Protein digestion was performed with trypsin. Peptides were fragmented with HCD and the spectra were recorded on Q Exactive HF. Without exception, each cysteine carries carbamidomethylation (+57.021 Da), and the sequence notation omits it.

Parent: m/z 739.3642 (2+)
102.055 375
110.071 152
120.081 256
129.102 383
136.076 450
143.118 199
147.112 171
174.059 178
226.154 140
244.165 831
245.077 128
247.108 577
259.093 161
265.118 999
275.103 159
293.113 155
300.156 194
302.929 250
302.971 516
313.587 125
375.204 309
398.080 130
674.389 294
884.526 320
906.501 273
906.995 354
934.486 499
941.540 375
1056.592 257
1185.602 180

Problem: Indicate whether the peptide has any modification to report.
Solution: No.

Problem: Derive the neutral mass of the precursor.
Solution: Evaluating 2 × (m/z − 1.00728) gives 1476.714 Da.

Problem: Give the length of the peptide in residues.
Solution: 13 residues in total.

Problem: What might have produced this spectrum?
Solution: EYEDGPLSLVMPK
Confidence: 0.99
Not ruled out: -

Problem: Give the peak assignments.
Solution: 102.06 -> a1+ | 129.10 -> y1-H2O+ | 136.08 -> imm(Y) | 147.11 -> y1+ | 226.15 -> y2-H2O+ | 244.17 -> y2+ | 245.08 -> int ED | 265.12 -> a2+ | 275.10 -> b2-H2O+ | 293.11 -> b2+ | 375.20 -> y3+ | 674.39 -> y6+ | 884.53 -> y8+ | 941.54 -> y9+

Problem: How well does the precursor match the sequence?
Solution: Since the calculated m/z is 739.3658, the error works out to -2.2 ppm.

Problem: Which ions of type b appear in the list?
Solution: b2.